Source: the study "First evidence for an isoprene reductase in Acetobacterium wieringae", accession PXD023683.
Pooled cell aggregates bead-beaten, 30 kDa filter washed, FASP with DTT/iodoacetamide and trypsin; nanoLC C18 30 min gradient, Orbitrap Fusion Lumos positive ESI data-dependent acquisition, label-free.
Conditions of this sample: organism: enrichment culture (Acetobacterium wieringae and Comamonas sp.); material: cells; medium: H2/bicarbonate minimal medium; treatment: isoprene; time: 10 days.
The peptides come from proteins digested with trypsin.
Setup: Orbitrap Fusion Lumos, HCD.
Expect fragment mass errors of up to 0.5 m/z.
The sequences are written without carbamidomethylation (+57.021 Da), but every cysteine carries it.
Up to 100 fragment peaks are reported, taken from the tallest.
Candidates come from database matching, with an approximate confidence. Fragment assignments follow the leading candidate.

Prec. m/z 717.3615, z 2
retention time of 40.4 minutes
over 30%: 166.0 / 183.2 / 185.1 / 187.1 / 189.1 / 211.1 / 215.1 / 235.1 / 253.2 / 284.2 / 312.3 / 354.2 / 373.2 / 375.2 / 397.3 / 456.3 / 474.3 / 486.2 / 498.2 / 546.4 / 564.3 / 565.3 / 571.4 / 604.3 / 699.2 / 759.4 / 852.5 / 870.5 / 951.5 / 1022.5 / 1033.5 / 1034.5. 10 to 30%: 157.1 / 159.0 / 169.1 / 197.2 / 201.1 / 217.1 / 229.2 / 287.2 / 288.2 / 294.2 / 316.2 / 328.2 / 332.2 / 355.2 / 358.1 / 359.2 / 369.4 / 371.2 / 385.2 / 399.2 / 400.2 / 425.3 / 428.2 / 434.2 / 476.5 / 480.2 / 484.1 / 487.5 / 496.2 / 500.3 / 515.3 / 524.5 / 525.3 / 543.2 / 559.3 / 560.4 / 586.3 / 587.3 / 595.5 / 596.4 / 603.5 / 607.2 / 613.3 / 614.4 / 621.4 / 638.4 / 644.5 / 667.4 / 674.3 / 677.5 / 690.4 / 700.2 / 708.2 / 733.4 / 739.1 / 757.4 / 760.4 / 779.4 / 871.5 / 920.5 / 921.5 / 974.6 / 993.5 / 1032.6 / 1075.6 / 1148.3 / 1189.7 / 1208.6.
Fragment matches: 166.0 [y1 +F], 253.2 [y2 +S], 354.2 [y3 +T], 564.3 [y5 +PL], 677.5 [y6 +I], 187.1 [b2 +VS], 373.2 [b4 +AD], 474.3 [b5 +T], 571.4 [b6 +P], 757.4 [b8 +AD], 870.5 [b9 +I], 169.1 [b2-H2O], 456.3 [b5-H2O], 852.5 [b9-H2O], 543.2 [a6], 565.3 [y5 iso1], 871.5 [b9 iso1]
Likeliest peptide: VSADTPADIPLTSF (prob. 99%)
Modifications: none; Theoretical neutral mass: 1432.7086 Da; Precursor mass error: -0.1 ppm; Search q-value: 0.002; Neutral mass: 1432.708 Da; Termini: one end was not made by the enzyme; Order not fixed by the main ion series: V1-S2, A3-D4, A7-D8, P10-L11